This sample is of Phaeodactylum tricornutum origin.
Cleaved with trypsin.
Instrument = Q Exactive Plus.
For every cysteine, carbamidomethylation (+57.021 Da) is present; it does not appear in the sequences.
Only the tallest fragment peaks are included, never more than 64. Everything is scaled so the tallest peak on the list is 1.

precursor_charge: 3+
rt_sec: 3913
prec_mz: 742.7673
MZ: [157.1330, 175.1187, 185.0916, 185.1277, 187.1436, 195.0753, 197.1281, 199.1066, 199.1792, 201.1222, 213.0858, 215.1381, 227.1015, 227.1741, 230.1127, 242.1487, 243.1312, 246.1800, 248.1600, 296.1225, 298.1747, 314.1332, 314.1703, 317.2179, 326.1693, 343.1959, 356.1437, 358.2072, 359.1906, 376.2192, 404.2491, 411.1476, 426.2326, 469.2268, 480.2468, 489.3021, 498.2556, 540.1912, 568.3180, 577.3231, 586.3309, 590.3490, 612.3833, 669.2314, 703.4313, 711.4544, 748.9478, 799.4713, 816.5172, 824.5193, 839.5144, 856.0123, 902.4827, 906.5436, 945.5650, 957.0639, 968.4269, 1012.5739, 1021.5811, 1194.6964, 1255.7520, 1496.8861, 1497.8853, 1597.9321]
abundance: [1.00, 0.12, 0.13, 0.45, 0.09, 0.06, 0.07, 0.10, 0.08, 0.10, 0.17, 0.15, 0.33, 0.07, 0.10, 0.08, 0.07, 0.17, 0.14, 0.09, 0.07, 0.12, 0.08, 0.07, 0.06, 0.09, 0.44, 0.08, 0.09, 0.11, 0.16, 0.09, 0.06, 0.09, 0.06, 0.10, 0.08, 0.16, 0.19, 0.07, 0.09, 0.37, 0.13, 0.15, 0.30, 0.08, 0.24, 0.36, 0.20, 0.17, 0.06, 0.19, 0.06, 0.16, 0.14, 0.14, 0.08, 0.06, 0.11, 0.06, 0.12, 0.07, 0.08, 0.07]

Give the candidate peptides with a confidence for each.
* AIETTLTGALFQRPPLISAVK (prob. 0.99)

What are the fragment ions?
157.1330 a2; 185.1277 b2; 230.1127 internal TGA; 242.1487 internal GAL; 246.1800 y2; 314.1703 b3; 317.2179 y3; 343.1959 internal LTGA; 404.2491 y4; 498.2556 b5-H2O; 748.9478 y14++; 799.4713 y15++; 824.5193 y8; 856.0123 y16++; 906.5436 y17++; 957.0639 y18++; 1012.5739 y19-H2O++; 1021.5811 y19++; 1255.7520 y11; 1496.8861 y14; 1497.8853 y14 iso1; 1597.9321 y15

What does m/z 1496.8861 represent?
m/z 1496.8861: y14, the last 14 residues (GALFQRPPLISAVK), charge 1+.

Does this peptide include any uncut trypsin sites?
Count: 0.